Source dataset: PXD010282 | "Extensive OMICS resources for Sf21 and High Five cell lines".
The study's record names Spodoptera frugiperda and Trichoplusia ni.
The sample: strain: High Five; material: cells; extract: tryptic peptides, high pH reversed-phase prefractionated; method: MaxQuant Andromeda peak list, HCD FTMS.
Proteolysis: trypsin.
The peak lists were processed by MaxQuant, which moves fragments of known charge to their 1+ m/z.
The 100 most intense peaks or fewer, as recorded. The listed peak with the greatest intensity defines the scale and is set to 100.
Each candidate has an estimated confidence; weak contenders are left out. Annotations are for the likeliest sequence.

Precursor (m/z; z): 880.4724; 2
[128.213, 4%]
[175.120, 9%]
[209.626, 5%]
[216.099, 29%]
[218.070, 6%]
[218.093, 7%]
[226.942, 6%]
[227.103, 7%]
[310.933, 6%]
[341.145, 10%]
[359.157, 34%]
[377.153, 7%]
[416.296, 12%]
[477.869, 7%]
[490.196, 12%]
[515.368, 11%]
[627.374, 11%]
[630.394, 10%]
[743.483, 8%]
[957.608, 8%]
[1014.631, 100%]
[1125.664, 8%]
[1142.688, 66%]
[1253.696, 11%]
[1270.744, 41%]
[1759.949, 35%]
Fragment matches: y9 1014.631, y10 1142.688, y11 1270.744, parent 1759.949, b3 359.157, int(TN) 216.099, b4 490.196, y3 416.296, y11-NH3 2+ 627.374, y4 515.368, y5 630.394, b3-H2O 341.145, y1 175.120, y8 957.608, y10-NH3 1125.664, y6 743.483, b2-H2O 227.103
Assignment: (ac)-TTNMQQGTILDVLKR
Conf.: 99%
Chemical formula: C74H130N22O25S
Monoisotopic mass: 1758.9298 Da
Precursor mass error: +0.2 ppm
Share of listed intensity explained: 87%
Precursor neutral mass: 1758.930 Da
Residues whose order the peaks leave open: T1-N3, T8-I9, L13-K14